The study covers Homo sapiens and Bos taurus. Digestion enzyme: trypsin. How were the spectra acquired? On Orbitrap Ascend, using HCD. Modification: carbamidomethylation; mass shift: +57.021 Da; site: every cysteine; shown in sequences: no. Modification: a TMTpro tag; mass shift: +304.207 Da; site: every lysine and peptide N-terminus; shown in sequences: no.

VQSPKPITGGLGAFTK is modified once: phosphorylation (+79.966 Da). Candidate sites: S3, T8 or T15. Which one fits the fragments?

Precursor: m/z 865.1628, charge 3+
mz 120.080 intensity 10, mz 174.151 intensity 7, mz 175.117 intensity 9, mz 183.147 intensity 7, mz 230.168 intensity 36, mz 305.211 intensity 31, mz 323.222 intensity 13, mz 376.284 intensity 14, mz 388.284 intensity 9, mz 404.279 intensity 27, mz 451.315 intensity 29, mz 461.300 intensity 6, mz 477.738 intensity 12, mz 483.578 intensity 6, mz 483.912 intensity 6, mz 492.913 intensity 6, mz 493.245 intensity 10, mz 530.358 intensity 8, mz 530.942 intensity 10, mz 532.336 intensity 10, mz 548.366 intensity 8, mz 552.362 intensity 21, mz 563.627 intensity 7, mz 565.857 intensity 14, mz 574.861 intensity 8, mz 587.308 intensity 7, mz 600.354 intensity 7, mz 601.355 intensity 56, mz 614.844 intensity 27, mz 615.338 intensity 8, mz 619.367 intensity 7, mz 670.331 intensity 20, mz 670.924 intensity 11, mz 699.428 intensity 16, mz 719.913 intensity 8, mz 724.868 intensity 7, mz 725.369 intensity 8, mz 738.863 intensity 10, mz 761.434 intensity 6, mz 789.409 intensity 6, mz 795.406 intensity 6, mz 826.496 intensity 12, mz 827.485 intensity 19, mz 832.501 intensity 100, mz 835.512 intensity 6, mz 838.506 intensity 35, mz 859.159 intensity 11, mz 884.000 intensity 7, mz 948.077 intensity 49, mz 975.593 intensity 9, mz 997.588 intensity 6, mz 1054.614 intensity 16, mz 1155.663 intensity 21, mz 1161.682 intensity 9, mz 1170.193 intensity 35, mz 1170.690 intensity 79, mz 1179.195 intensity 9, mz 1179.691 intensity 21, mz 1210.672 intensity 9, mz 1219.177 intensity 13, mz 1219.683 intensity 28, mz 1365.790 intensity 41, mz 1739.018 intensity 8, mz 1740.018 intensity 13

It is S3, and not T8, that fits b5 2+ at 614.844, y13 2+ at 948.077 and y11 at 1365.790. Checked against b5 2+ at 614.844, y13 2+ at 948.077 and y11 at 1365.790: S3 fits, no fit for T15. Site assignment: S3 (VQS[+79.9663]PKPITGGLGAFTK).

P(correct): 0.99
Peak annotations:
  832.501 prec-H3PO4 3+
  601.355 b3-H3PO4
  948.077 y13 2+
  1365.790 y11
  305.211 intact tag
  451.315 y1
  404.279 b1
  614.844 b5 2+
  552.362 y2
  1155.663 y9
  827.485 y5
  1054.614 y8
  699.428 y3
  565.857 b5-H3PO4 2+
  376.284 a1
  859.159 prec-H2O 3+
  670.924 b7-H3PO4 2+
  120.080 imm. F
  532.336 b2
  1210.672 b5-H2O
  530.358 int. PK
  719.913 b7 2+
  884.000 b11 2+
  761.434 b8-H2O 2+
  997.588 y7